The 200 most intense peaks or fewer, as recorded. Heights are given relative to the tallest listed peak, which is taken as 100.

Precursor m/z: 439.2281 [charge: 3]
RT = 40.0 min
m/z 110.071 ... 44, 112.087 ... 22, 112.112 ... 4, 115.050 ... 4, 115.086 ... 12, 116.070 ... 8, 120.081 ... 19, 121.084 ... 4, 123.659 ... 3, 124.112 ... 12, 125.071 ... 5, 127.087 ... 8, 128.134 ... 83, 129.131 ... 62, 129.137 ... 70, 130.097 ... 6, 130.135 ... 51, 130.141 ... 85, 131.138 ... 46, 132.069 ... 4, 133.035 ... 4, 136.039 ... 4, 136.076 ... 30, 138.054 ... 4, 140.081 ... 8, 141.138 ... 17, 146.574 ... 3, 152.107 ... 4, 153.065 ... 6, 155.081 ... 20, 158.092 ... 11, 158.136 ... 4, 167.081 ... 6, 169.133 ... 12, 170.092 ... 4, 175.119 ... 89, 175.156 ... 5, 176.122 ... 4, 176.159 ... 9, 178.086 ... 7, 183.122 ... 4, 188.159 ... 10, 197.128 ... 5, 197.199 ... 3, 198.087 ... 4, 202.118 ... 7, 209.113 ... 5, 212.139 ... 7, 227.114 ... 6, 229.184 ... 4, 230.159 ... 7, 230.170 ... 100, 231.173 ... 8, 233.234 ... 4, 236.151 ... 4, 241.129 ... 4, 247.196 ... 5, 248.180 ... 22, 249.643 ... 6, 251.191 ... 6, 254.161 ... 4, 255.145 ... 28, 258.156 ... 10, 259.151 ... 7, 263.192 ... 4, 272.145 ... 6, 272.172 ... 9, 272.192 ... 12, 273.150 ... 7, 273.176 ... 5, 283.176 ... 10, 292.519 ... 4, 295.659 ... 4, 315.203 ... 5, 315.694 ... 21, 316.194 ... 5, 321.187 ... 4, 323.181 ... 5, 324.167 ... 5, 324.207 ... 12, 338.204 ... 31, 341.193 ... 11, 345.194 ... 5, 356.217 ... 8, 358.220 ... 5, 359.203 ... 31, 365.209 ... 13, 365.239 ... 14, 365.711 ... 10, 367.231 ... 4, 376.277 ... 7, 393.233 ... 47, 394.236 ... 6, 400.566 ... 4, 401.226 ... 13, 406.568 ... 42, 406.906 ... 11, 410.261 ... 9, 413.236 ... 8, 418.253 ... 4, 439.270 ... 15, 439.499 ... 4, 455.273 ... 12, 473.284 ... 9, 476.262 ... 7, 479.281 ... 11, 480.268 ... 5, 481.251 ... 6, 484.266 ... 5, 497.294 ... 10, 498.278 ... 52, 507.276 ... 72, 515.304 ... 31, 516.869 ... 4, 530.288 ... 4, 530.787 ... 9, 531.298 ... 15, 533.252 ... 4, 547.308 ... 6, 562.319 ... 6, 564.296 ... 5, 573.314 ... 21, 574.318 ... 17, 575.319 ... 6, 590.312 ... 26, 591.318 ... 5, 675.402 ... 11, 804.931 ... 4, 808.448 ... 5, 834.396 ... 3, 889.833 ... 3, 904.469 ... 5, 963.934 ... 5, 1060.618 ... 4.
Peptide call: (+229.16)-YNT(+79.97)LPSRR
Confidence: firm, 99%
Molecular formula: C51[13C]4H92N16[15N]O18P
Explained intensity: 56%
Bond coverage: 5 of 7
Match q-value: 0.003
From protein: Formin-like protein 2 (FMNL2, Q96PY5)
Location: 200-207
Observed mass: 1314.662 Da
Stretches of unproven order: T3-L4, S6-R7
Matched peaks: y1 +R (175.119); y3 +SR (418.253); y4 +P (515.304); y4^2+ (258.156); b1 +(+229.16)-Y (393.233); b2 +N (507.276); y1-NH3 (158.092); y3-NH3 (401.226); y4-H2O (497.294); y4-NH3 (498.278); y4-NH3^2+ (249.643); y6-H3PO4^2+ (356.217); y7-H3PO4^2+ (413.236); b3-H3PO4 (590.312); a1 (365.239); a2 (479.281); precursor-H3PO4^3+ (406.568); internal PSR-H2O (323.181); internal PSR (341.193); imm R-NH3 (112.087); imm Y (136.076); whole tag (230.170); tag reporter (128.134); tag reporter (129.131); tag reporter (129.137); tag reporter (130.135); tag reporter (130.141); tag reporter (131.138); y1 iso1 (176.122); whole tag iso1 (231.173); b1 iso1 (394.236); precursor-H3PO4^3+ iso1 (406.906); b3-H3PO4 iso1 (591.318)

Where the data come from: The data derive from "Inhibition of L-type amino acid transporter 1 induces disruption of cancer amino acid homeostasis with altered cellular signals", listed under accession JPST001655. Material from Homo sapiens was analysed. Sample details: material: biliary tract cancer cells; strain: KKU-100; time: 30 min; extract: Fe(III)-IMAC phosphopeptide enrichment. enzyme=trypsin. The data come from Q Exactive.